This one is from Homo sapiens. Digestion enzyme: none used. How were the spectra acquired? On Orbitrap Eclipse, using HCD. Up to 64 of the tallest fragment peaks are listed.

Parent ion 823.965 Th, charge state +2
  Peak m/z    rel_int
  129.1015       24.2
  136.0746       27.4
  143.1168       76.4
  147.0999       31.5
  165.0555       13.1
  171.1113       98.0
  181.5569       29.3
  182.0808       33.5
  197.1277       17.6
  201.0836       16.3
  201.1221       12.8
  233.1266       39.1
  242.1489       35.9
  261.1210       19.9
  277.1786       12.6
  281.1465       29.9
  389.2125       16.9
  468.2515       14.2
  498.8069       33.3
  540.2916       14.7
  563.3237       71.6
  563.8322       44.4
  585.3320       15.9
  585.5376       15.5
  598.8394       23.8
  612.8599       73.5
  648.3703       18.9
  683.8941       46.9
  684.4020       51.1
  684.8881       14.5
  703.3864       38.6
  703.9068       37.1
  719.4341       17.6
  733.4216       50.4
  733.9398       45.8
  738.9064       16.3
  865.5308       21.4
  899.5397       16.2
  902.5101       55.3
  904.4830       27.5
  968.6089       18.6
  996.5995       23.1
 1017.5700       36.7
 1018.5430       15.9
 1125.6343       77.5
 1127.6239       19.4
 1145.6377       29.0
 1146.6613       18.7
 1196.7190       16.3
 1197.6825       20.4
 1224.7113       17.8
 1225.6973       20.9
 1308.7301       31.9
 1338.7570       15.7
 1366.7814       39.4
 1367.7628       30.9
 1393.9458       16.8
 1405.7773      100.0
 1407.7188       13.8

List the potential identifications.
GLAPYKLRPVAAEVY
Probability: 0.99
Competing matches: n/a

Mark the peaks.
182.08: y1 +Y; 281.15: y2 +V; 904.48: y8; 1017.57: y9 +L; 1308.73: y11 +YK; 1405.78: y12 +P; 703.39: y12++; 738.91: y13++ +A; 171.11: b2 +GL; 242.15: b3 +A; 899.54: b8; 996.60: b9 +P; 498.81: b9++; 1366.78: b13; 683.89: b13++; 733.42: b14++ +V; 143.12: a2; 197.13: PV internal; 233.13: PY-CO internal; 261.12: PY internal; 136.07: immonium Y; 684.40: b13++ isotope

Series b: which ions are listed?
b2, b3, b8, b9, b13 and b14.